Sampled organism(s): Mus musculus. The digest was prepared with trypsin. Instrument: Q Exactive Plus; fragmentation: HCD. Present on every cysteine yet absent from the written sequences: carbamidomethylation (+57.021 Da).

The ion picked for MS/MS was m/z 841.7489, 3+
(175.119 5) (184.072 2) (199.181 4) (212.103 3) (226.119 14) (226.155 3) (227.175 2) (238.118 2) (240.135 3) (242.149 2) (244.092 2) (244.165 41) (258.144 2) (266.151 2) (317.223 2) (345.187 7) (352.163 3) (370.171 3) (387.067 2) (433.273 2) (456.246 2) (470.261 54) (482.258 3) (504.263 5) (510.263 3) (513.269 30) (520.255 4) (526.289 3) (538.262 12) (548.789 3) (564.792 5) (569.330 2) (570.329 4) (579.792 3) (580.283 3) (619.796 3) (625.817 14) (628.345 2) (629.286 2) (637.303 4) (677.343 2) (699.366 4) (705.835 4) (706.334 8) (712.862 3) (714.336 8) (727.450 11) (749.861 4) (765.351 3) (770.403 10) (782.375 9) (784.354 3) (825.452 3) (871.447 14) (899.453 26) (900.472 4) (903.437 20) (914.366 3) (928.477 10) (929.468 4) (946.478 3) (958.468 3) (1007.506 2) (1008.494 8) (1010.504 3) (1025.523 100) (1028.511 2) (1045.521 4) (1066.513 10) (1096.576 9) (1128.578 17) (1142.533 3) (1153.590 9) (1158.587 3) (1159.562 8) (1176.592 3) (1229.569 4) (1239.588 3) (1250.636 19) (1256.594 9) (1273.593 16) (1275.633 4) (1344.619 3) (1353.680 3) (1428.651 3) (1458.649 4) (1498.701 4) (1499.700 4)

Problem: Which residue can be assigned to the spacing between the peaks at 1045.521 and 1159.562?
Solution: The observed gap, 114.041, agrees with the residue mass of asparagine (N), 114.043.

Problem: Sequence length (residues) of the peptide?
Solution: Peptide length = 25 residues.

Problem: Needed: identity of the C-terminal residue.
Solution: The residue is lysine (K).

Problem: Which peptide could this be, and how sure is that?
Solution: KELQAEATSSNNPGAPGTNSVPEPK, confident

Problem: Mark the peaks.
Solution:
| m/z | ion |
|---|---|
| 244.17 | y2 |
| 470.26 | y4 |
| 569.33 | y5 |
| 928.48 | y9 |
| 1025.52 | y10 |
| 513.27 | y10++ |
| 1096.58 | y11 |
| 548.79 | y11++ |
| 1153.59 | y12 |
| 1250.64 | y13 |
| 625.82 | y13++ |
| 258.14 | b2 |
| 570.33 | b5 |
| 699.37 | b6 |
| 770.40 | b7 |
| 871.45 | b8 |
| 958.47 | b9 |
| 1045.52 | b10 |
| 1159.56 | b11 |
| 580.28 | b11++ |
| 1273.59 | b12 |
| 637.30 | b12++ |
| 714.34 | b14++ |
| 1498.70 | b15 |
| 749.86 | b15++ |
| 226.16 | y2-H2O |
| 1007.51 | y10-H2O |
| 1008.49 | y10-NH3 |
| 504.26 | y10-H2O++ |
| 240.14 | b2-H2O |
| 482.26 | b4-NH3 |
| 1142.53 | b11-NH3 |
| 1256.59 | b12-NH3 |
| 705.84 | b14-NH3++ |
| 212.10 | int NP |
| 226.12 | int PGA |
| 242.15 | int LQ |
| 370.17 | int PGTN |
| 1499.70 | b15 13C |

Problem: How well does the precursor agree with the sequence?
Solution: The calculated m/z is 841.7489, so the error is 0.0 ppm.

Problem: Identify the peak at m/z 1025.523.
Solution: The m/z 1025.523 peak is y10, meaning the last 10 residues (PGTNSVPEPK), charge 1+.

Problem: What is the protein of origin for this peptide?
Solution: UBX domain-containing protein 6 (Ubxn6, Q99PL6), residues 85 to 109.

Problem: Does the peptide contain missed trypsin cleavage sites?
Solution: Yes, 1; the enzyme did not cut after K1.